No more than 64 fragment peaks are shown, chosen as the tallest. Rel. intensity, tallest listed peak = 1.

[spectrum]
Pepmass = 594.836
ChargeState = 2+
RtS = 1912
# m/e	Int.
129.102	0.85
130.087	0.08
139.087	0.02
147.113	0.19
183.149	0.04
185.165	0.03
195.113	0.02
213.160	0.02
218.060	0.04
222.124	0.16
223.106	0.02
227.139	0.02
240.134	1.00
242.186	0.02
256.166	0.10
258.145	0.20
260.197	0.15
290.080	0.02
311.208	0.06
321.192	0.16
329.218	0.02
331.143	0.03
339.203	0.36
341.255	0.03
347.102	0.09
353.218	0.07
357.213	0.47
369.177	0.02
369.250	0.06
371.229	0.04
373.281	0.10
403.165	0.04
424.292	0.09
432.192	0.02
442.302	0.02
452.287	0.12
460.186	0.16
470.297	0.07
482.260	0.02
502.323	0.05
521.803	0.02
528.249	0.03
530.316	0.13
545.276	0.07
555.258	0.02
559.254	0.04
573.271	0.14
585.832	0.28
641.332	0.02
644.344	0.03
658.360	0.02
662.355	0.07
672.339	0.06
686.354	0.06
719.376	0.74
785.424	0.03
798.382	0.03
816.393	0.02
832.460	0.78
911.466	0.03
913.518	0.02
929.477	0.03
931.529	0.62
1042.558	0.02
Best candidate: EKVLGC(cam)ELLK (confidence 99%)
Modified residues: carbamidomethylation on C6
Cleavages seen: 9 of 9
Observed mass: 1187.657 Da
What each peak is:
- 129.102: y1-H2O
- 130.087: y1-NH3
- 147.113: y1
- 185.165: int. VL-CO
- 213.160: int. VL
- 218.060: int. GC(cam)
- 240.134: b2-H2O
- 242.186: y2-H2O
- 258.145: b2
- 260.197: y2
- 290.080: int. C(cam)E
- 329.218: a3
- 331.143: int. LGC(cam)
- 339.203: b3-H2O
- 341.255: int. KVL
- 347.102: int. GC(cam)E
- 357.213: b3
- 373.281: y3
- 403.165: int. C(cam)EL
- 442.302: a4
- 452.287: b4-H2O
- 460.186: int. LGC(cam)E
- 470.297: b4
- 502.323: y4
- 521.803: y9-NH3++
- 530.316: y9++
- 585.832: precursor-H2O++
- 644.344: y5-H2O
- 662.355: y5
- 719.376: y6
- 798.382: b7-H2O
- 816.393: b7
- 832.460: y7
- 911.466: b8-H2O
- 913.518: y8-H2O
- 929.477: b8
- 931.529: y8
- 1042.558: b9

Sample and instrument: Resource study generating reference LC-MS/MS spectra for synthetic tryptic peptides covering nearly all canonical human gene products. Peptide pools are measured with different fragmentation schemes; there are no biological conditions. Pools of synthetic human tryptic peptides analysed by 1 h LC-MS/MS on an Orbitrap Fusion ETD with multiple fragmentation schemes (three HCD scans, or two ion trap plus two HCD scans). Sample conditions: run type: standard. The method of fragmentation was HCD. Origin: chemical peptide synthesis.